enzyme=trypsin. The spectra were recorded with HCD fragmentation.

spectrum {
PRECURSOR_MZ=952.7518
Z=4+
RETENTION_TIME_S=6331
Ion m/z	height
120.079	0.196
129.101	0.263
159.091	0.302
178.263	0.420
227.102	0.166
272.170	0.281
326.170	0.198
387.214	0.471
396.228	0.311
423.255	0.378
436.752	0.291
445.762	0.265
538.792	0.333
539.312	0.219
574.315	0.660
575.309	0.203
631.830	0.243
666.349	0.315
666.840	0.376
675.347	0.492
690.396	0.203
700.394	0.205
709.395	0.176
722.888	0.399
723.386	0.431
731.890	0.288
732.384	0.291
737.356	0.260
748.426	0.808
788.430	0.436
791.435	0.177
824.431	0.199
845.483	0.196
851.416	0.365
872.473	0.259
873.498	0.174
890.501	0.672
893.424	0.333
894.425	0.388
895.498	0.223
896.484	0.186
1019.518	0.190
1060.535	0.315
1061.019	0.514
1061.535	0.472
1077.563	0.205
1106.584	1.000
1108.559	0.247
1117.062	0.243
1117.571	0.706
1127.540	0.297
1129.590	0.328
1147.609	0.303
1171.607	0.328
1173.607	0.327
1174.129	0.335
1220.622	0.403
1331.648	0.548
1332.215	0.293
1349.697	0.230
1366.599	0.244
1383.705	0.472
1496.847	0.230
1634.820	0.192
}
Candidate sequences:
1. KPVDLHTVWAN[Deamidated]SIILSADVNHLYNPNFPEVYLK (0.98)
Mods: deamidation on N11 | Elemental formula: C178H267N43O50 | Mass error: +2.9 ppm | Intensity explained: 60% | Backbone bonds with an ion: 16 of 32 | Stretches of unproven order: K1-H6, S16-L22, P25-N26, P28-V30, Y31-K33
Matched peaks:
mz,ion
120.079,Imm-F
129.101,y1-H2O
159.091,Imm-W
227.102,int. PE
326.170,int. PEV
387.214,b7-H2O 2+
396.228,b7 2+
423.255,y3
436.752,b8-H2O 2+
445.762,b8 2+
538.792,b9 2+
574.315,b10 2+
631.830,b11 2+
666.349,b12-H2O 2+
666.840,b12-NH3 2+
675.347,b12 2+
690.396,b6
722.888,b13-H2O 2+
723.386,b13-NH3 2+
731.890,b13 2+
748.426,y6
788.430,b14 2+
791.435,b7
873.498,b8-NH3
890.501,b8
895.498,y7
1060.535,y18 2+
1106.584,y9
1108.559,y19-NH3 2+
1117.062,y19 2+
1147.609,b10
1173.607,y20 2+
1220.622,y10
1349.697,b12
1383.705,y11
1634.820,b29-H2O 2+